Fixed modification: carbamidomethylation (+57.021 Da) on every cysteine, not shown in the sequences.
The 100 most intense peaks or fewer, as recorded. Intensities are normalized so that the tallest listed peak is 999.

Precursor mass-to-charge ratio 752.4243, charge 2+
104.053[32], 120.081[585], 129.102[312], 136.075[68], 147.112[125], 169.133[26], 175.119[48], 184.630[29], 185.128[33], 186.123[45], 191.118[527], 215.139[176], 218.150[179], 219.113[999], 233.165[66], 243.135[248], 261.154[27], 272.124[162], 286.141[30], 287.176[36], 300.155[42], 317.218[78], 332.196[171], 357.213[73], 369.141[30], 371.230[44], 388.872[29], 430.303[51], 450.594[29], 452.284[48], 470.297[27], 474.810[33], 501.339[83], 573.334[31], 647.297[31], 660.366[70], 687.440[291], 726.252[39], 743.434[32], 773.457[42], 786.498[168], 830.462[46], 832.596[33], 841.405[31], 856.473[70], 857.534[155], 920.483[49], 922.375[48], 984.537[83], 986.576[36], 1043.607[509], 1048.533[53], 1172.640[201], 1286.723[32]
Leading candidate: AFLEGEAVSVALVAK - near certain, 99%
Molecular formula: C69H114N16O21
Explained intensity: 78%
Backbone bonds with an ion: 12 of 14
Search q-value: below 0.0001
From protein: ribose-phosphate diphosphokinase (prs, A0A060HKY2)
Measured neutral mass: 1502.834 Da
Residues whose order the peaks leave open: A1-F2, S9-V10
Identified fragments: 120.081 Imm-F | 129.102 y1-18 | 147.112 y1 | 185.128 internal-AL | 191.118 a2 | 215.139 internal-LE-28 | 218.150 y2 | 219.113 b2 | 243.135 internal-LE | 300.155 internal-LEG | 317.218 y3 | 332.196 b3 | 357.213 internal-AVSV | 371.230 internal-SVAL | 430.303 y4 | 501.339 y5 | 647.297 b6 | 687.440 y7 | 786.498 y8 | 857.534 y9 | 986.576 y10 | 1043.607 y11 | 1172.640 y12

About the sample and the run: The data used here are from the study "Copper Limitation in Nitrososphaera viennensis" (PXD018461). Sample source (organism): Nitrososphaera viennensis EN76. Sample conditions: strain: EN76; material: cells; treatment: copper limitation (TETA chelator); time: 13 days; extract: TRIzol protein extract. The protease here was trypsin. Instrument used: Q Exactive Plus. These are deconvoluted peaks, so an ion of higher charge, the precursor included, can appear at its 1+ m/z.